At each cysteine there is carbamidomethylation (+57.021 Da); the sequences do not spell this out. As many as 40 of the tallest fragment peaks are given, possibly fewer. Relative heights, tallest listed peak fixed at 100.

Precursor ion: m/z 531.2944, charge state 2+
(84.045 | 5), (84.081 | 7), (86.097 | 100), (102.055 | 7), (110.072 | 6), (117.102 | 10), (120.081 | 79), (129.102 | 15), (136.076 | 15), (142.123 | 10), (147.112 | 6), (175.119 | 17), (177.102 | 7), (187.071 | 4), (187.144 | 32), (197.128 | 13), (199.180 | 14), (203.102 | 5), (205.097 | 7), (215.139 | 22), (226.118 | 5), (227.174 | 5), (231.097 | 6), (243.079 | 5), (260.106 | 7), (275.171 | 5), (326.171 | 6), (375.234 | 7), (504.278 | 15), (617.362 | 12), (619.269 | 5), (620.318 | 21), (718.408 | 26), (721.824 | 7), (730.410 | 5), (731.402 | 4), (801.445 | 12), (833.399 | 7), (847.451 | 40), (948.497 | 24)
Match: ITETLETVR [0.99]
Modifications: none | Calculated monoisotopic mass: 1060.5764 Da | Share of listed intensity explained: 56% | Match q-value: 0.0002 | Source protein: Translin-associated protein X (NEZAVI_LOCUS12237, A0A9P0HKY7) | Organism: Nezara viridula | Neutral mass: 1060.574 Da
Identified fragments: 175.119 y1, 375.234 y3, 504.278 y4, 617.362 y5, 718.408 y6, 847.451 y7, 948.497 y8, 215.139 b2, 197.128 b2-H2O, 326.171 b3-H2O, 187.144 a2, 203.102 int TE-CO, 231.097 int TE, 84.045 imm. E-H2O, 86.097 imm. L/I, 102.055 imm. E

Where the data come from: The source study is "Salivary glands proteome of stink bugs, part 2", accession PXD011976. Taxon: Nezara viridula. Conditions of this sample: material: salivary glands; sex and stage: mature female; extract: soluble protein extract, trypsin digest. Peptides were generated by digestion with trypsin. Run on Q Exactive Plus.